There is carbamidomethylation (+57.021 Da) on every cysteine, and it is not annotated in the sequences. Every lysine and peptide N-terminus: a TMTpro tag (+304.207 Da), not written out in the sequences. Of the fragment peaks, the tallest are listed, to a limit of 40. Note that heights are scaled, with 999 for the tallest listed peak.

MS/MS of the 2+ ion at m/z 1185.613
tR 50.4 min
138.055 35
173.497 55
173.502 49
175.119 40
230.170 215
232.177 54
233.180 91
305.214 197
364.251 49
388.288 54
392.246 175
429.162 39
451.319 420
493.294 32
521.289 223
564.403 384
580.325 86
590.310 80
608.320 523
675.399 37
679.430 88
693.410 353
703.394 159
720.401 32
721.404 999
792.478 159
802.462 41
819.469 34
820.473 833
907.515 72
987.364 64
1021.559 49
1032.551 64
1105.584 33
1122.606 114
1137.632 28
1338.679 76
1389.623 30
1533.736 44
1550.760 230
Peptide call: SESLVPDTDTNNNDLK - 99%
Mods: only the fixed ones | Monoisotopic mass: 2369.2207 Da | Backbone bonds with an ion: 12 of 15 | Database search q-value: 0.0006 | Protein's organism: Rattus norvegicus | Precursor neutral mass: 2369.211 Da
What each peak is: 721.404 -> b4, 820.473 -> b5, 608.320 -> b3, 451.319 -> y1, 564.403 -> y2, 693.410 -> a4, 1550.760 -> y11, 521.289 -> b2, 305.214 -> tag ion, 392.246 -> b1, 792.478 -> a5, 703.394 -> b4-H2O, 1122.606 -> y7, 679.430 -> y3, 580.325 -> a3, 590.310 -> b3-H2O, 1338.679 -> y9, 907.515 -> y5, 1032.551 -> b7, 364.251 -> a1, 1021.559 -> y6, 1533.736 -> y11-NH3, 802.462 -> b5-H2O, 429.162 -> int. PDTD, 1105.584 -> y7-NH3, 493.294 -> a2

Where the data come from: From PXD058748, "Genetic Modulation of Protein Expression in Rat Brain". Source organism: Rattus norvegicus. Sample conditions: material: whole brain. The protein sample was treated with trypsin for digestion. Mass spectrometer: Orbitrap Fusion. Fragmentation method: HCD.